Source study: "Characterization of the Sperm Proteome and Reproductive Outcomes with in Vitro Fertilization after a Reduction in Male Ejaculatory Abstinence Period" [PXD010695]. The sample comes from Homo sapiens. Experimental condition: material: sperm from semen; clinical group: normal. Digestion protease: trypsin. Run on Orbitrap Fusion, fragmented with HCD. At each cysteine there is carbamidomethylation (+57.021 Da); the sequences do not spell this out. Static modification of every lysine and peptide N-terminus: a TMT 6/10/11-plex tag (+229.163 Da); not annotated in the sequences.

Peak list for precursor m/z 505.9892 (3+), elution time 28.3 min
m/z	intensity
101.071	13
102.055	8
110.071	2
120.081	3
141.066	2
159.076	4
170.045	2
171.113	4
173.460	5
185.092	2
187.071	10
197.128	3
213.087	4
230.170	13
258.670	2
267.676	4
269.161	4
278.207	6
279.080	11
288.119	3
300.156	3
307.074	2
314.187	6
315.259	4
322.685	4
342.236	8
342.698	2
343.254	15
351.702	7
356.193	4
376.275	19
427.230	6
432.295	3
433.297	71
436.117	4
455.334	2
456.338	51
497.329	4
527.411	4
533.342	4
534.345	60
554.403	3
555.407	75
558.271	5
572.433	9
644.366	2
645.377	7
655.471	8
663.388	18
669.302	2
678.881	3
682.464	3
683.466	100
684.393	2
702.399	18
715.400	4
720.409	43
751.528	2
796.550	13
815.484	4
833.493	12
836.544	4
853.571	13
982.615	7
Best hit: ILVQLGETGK, probability 99%
Modifications: only the fixed ones; Bond coverage: 9 of 9; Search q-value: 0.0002; Source protein: Coiled-coil domain-containing protein 63 (CCDC63, Q8NA47); Residues the ladder does not order: none
What each peak is: 101.07 -> immonium Q, 102.06 -> immonium E, 141.07 -> int. TG-H2O, 159.08 -> int. TG, 171.11 -> int. LG, 187.07 -> int. GE, 230.17 -> whole tag, 258.67 -> y3-H2O++, 267.68 -> y3++, 288.12 -> int. GET, 300.16 -> int. LGE, 315.26 -> a1, 343.25 -> b1, 351.70 -> y5-H2O++, 376.28 -> y1, 433.30 -> y2, 456.34 -> b2, 527.41 -> a3, 534.35 -> y3, 555.41 -> b3, 645.38 -> y4-H2O, 655.47 -> a4, 663.39 -> y4, 683.47 -> b4, 702.40 -> y5-H2O, 720.41 -> y5, 796.55 -> b5, 815.48 -> y6-H2O, 833.49 -> y6, 836.54 -> b6-NH3, 853.57 -> b6, 982.62 -> b7